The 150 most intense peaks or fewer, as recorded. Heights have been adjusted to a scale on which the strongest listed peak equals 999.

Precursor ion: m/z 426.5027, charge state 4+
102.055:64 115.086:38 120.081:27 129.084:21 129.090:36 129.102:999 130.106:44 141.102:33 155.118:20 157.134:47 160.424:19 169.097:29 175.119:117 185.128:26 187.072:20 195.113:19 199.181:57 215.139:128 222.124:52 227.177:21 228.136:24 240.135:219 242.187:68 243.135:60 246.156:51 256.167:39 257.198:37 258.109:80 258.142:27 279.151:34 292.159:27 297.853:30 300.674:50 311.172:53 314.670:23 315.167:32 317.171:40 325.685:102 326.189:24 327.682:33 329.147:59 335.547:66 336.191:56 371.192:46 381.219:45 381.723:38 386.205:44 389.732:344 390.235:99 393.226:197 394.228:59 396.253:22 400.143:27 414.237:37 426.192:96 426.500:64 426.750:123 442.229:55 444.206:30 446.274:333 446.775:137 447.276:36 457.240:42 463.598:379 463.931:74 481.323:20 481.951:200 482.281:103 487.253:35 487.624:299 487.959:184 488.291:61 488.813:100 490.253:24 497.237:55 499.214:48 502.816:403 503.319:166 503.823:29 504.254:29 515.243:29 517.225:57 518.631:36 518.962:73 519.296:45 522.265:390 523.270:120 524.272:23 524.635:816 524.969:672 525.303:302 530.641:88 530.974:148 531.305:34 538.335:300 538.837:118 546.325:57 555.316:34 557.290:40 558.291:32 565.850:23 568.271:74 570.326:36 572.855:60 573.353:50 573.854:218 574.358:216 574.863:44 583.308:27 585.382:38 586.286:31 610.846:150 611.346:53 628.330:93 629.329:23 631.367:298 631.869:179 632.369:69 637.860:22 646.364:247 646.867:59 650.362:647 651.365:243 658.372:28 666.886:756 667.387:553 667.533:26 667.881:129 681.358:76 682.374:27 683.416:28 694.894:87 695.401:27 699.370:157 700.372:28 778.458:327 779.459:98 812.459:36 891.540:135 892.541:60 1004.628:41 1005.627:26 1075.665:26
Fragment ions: {"175.119": "y1", "246.156": "y2", "393.226": "y3", "522.265": "y4", "650.362": "y5", "325.685": "y5++", "778.458": "y6", "389.732": "y6++", "891.540": "y7", "446.274": "y7++", "297.853": "y7+++", "1004.628": "y8", "502.816": "y8++", "335.547": "y8+++", "1075.665": "y9", "538.335": "y9++", "573.854": "y10++", "631.367": "y11++", "666.886": "y12++", "487.624": "y13+++", "530.641": "y14+++", "243.135": "b2", "557.290": "b5", "279.151": "b5++", "628.330": "b6", "314.670": "b6++", "699.370": "b7", "812.459": "b8", "504.254": "y4-H2O", "317.171": "y5-NH3++", "381.219": "y6-NH3++", "658.372": "y12-NH3++", "681.358": "b7-H2O", "215.139": "a2", "426.500": "p++++", "157.134": "int(AL-CO)", "185.128": "int(AL)", "187.072": "int(AD)", "199.181": "int(LL-CO)", "227.177": "int(LL)", "242.187": "int(LK)", "256.167": "int(AAL)", "257.198": "int(KK)", "258.109": "int(ADA)", "315.167": "int(KAD)", "329.147": "int(ADAA)", "371.192": "int(DAAL)", "386.205": "int(KADA)", "444.206": "int(EKAD)", "102.055": "E immonium", "120.081": "F immonium", "326.189": "y5++ iso1", "381.723": "y6-NH3++ iso1", "390.235": "y6++ iso1", "394.228": "y3 iso1", "426.750": "p++++ iso1", "446.775": "y7++ iso1", "447.276": "y7++ iso2", "487.959": "y13+++ iso1", "488.291": "y13+++ iso2", "503.319": "y8++ iso1", "503.823": "y8++ iso2", "523.270": "y4 iso1", "524.272": "y4 iso2", "530.974": "y14+++ iso1", "531.305": "y14+++ iso2", "538.837": "y9++ iso1", "574.358": "y10++ iso1", "574.863": "y10++ iso2", "629.329": "b6 iso1", "631.869": "y11++ iso1", "632.369": "y11++ iso2", "651.365": "y5 iso1", "667.387": "y12++ iso1", "700.372": "b7 iso1", "779.459": "y6 iso1", "892.541": "y7 iso1", "1005.627": "y8 iso1"}
Match: IEKADAALLKKEFAR (0.99)
Modifications: none | Monoisotopic mass: 1701.9778 Da | Matched intensity: 60% | From protein: Hyalurononglucosaminidase (Amuc_0052, B2ULA9) | Neutral mass: 1701.982 Da

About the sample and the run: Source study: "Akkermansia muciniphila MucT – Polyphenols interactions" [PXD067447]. Source organism: Akkermansia muciniphila ATCC BAA-835. Protease for the digest: trypsin. MS instrument: Orbitrap Exploris 480 | fragmentation: HCD.